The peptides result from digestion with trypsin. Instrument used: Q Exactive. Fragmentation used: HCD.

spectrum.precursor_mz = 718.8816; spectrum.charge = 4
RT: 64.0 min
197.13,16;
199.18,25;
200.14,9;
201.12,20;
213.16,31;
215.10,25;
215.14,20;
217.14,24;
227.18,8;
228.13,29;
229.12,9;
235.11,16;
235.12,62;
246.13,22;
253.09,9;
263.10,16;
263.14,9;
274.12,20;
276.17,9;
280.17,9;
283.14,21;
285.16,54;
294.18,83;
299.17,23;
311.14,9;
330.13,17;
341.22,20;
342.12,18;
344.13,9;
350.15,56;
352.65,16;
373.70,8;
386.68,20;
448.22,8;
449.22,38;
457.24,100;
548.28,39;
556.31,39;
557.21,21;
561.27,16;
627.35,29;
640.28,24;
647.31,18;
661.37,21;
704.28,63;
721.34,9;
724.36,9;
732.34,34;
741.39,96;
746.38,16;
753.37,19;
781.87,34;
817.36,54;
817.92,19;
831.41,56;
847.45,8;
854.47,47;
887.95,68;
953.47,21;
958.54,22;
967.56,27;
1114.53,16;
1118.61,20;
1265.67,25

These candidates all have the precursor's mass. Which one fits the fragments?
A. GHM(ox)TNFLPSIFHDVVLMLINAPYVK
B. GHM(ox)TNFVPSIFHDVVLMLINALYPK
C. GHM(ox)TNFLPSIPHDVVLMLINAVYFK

C
The b and y ion matches total 6 for A, 4 for B and 18 for C.

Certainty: 0.99
Peak identities: 199.18 -> int(LI-CO), 200.14 -> int(IN-CO), 201.12 -> int(SI), 213.16 -> int(VL), 215.10 -> int(DV), 227.18 -> int(LI), 228.13 -> int(IN), 235.12 -> int(PH), 253.09 -> int(HD), 263.14 -> int(VY), 276.17 -> y2-H2O, 283.14 -> int(YF-CO), 285.16 -> int(NAV), 294.18 -> y2, 299.17 -> int(INA), 311.14 -> int(YF), 341.22 -> int(LIN), 342.12 -> b3, 344.13 -> b6-NH3++, 350.15 -> int(PHD), 352.65 -> b6++, 448.22 -> int(NAVY), 449.22 -> int(PHDV), 457.24 -> y3, 548.28 -> int(PHDVV), 556.31 -> y4, 557.21 -> b5, 627.35 -> y5, 640.28 -> b6-CH4SO, 647.31 -> int(PSIPHD), 661.37 -> int(PHDVVL), 704.28 -> b6, 724.36 -> y6-NH3, 732.34 -> b13++, 741.39 -> y6, 753.37 -> b7-CH4SO, 781.87 -> b14++, 817.36 -> b7, 831.41 -> b15++, 854.47 -> y7, 887.95 -> b16++, 953.47 -> b17++, 967.56 -> y8, 1114.53 -> b10